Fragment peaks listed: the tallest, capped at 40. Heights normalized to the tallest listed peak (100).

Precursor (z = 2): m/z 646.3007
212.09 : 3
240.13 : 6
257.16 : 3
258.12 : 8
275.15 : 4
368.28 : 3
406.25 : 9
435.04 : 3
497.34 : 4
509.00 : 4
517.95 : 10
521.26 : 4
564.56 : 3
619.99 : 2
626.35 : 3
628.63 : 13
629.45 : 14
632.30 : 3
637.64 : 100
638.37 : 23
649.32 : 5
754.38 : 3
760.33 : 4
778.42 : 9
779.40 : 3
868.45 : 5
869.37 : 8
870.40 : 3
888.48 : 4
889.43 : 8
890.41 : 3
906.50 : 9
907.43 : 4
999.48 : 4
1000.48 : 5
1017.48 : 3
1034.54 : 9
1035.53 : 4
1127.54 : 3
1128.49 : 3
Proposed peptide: QEKQEQDMQK (confidence 99%)
Modifications: none; Theoretical neutral mass: 1290.5874 Da; Mass error: -0.4 ppm; Measured neutral mass: 1290.587 Da; Order not fixed by the main ion series: Q1-E2, Q9-K10
Peak labels:
240.13 → b(2)-H2O
257.16 → y(2)-H2O
258.12 → b(2)
275.15 → y(2)
368.28 → b(3)-H2O
406.25 → y(3)
497.34 → b(4)-NH3
517.95 → y(8)^2
521.26 → y(4)
626.35 → b(5)-NH3
632.30 → y(5)-NH3
637.64 → precursor-H2O^2
649.32 → y(5)
754.38 → b(6)-NH3
760.33 → y(6)-H2O
778.42 → y(6)
779.40 → y(6) M+1
868.45 → b(7)-H2O
869.37 → b(7)-NH3
870.40 → b(7)-NH3 M+1
888.48 → y(7)-H2O
889.43 → y(7)-NH3
890.41 → y(7)-NH3 M+1
906.50 → y(7)
907.43 → y(7) M+1
999.48 → b(8)-H2O
1000.48 → b(8)-NH3
1034.54 → y(8)
1035.53 → y(8) M+1
1127.54 → b(9)-H2O
1128.49 → b(9)-NH3

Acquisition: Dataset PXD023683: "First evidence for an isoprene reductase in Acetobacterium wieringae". Conditions of this sample: organism: enrichment culture (Acetobacterium wieringae and Comamonas sp.); material: cells; medium: H2/bicarbonate minimal medium; treatment: no isoprene; time: 10 days. Peptides were generated by digestion with trypsin. Fragmentation: HCD; instrument: Orbitrap Fusion Lumos. Fragments were measured at unit resolution, so match them within 0.5 m/z.